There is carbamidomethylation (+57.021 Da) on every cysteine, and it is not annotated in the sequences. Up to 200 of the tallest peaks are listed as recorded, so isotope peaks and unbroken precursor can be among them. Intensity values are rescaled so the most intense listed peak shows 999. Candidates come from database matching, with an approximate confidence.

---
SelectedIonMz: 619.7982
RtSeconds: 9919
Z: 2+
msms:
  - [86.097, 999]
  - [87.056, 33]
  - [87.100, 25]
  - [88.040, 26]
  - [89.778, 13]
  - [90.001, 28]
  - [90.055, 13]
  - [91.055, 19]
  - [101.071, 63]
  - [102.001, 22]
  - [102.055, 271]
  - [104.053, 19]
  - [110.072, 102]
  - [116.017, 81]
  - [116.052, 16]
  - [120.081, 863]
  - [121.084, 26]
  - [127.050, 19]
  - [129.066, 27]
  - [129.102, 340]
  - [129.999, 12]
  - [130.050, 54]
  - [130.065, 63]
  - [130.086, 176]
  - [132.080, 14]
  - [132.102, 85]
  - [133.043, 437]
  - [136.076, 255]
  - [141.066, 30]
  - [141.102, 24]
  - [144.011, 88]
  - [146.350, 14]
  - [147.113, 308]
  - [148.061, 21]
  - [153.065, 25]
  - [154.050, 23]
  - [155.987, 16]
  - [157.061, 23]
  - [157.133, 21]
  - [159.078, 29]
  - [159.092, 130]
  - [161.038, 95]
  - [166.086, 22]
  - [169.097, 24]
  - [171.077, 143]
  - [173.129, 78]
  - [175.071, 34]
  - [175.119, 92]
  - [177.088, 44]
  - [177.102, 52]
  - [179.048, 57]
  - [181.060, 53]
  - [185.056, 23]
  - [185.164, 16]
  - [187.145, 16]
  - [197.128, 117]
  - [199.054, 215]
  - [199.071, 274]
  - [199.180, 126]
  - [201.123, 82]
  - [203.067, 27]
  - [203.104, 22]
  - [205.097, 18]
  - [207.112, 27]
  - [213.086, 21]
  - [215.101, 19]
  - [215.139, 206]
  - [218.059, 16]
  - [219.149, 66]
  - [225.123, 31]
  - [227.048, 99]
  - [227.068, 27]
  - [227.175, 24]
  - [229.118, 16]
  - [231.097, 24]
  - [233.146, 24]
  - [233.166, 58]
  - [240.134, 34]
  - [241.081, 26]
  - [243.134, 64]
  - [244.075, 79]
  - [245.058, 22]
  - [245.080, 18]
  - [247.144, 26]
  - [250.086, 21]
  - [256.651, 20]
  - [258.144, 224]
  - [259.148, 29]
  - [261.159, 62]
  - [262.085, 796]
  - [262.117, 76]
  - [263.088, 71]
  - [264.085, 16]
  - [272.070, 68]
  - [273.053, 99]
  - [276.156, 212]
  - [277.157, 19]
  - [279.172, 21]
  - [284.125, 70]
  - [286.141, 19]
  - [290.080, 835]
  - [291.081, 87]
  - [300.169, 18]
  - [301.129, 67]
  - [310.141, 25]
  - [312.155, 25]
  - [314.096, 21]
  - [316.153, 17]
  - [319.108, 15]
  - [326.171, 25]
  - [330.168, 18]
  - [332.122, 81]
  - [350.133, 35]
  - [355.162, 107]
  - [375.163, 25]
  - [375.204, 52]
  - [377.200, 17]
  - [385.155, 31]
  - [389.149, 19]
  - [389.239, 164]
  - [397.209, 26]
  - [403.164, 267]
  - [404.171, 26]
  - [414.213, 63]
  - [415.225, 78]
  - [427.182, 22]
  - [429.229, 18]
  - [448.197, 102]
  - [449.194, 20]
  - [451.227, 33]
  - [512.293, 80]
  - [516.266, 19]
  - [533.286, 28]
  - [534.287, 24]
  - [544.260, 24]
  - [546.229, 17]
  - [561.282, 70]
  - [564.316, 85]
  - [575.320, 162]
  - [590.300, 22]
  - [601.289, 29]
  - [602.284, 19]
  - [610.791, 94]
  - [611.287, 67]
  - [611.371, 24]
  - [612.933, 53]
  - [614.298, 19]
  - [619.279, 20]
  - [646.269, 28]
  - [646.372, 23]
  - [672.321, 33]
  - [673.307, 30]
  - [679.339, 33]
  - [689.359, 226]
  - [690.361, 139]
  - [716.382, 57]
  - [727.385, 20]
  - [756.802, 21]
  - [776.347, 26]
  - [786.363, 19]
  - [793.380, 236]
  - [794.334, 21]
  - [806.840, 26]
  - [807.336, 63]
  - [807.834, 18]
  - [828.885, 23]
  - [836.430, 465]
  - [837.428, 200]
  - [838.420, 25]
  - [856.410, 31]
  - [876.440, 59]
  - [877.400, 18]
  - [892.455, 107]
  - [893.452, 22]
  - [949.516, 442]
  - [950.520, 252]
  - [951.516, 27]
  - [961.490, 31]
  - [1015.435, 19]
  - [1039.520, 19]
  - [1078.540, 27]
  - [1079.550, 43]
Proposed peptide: CELFNWLEK
Confidence: firm, 99%
Modified residues: only the fixed ones | Calculated mass: 1237.5801 Da | Precursor mass error: +1.4 ppm | Intensity explained: 62% | From protein: Xaa-Pro aminopeptidase 1 (XPNPEP1, Q9NQW7) | Protein positions: 342-350 | Order not fixed by the main ion series: C1-E2
Peak identities: 86.097 is immonium L/I | 87.056 is immonium N | 87.100 is immonium L/I isotope | 102.055 is immonium E | 120.081 is immonium F | 121.084 is immonium F isotope | 129.102 is y1-18 | 130.086 is y1-17 | 133.043 is a1 | 147.113 is y1 | 159.092 is immonium W | 215.139 is internal EL-28 | 225.123 is internal EL-18 | 233.166 is internal LF-28 | 243.134 is internal EL | 258.144 is y2-18 | 259.148 is y2-18 isotope | 261.159 is internal LF | 262.085 is a2 | 262.117 is internal FN | 263.088 is a2 isotope | 272.070 is b2-18 | 276.156 is y2 | 277.157 is y2 isotope | 290.080 is b2 | 291.081 is b2 isotope | 300.169 is internal WL | 301.129 is internal NW | 375.204 is internal LFN | 385.155 is b3-18 | 389.239 is y3 | 403.164 is b3 | 404.171 is b3 isotope | 414.213 is internal NWL | 448.197 is internal FNW | 561.282 is internal LFNW | 575.320 is y4 | 610.791 is prec-18^2+ | 611.287 is prec-18^2+ isotope | 646.269 is b5-18 | 689.359 is y5 | 690.361 is y5 isotope | 836.430 is y6 | 837.428 is y6 isotope | 949.516 is y7 | 950.520 is y7 isotope | 951.516 is y7 2nd isotope

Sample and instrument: Sample species: Homo sapiens. Recorded for this sample: material: peripheral blood mononuclear cell nuclear extract; treatment: none (nuclear proteome); extract: nuclear extract, FASP digest; method: label-free, SAX fractionation; fraction: SAX pH 3. Fragmentation: HCD.